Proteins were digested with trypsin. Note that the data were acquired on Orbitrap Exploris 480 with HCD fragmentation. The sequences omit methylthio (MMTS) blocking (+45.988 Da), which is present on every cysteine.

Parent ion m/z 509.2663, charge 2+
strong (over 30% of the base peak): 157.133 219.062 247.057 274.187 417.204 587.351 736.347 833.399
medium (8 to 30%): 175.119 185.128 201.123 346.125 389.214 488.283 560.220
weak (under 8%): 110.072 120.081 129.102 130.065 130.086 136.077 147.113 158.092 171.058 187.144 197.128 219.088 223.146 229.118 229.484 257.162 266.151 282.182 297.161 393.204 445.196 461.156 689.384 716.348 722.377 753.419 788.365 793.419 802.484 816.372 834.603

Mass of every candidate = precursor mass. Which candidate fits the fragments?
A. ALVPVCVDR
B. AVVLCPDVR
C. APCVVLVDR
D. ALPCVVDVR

Select D (ALPCVVDVR).

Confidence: firm, 99%
Peak assignments: {"a2": 157.13, "y1-NH3": 158.09, "y1": 175.12, "b2": 185.13, "internal PC-CO": 219.06, "internal PC": 247.06, "y2-NH3": 257.16, "y2": 274.19, "b3": 282.18, "internal PCV": 346.13, "y3": 389.21, "y7 2+": 417.20, "internal PCVV": 445.20, "y4": 488.28, "internal PCVVD": 560.22, "y5": 587.35, "y6": 736.35, "y7-NH3": 816.37, "y7": 833.40}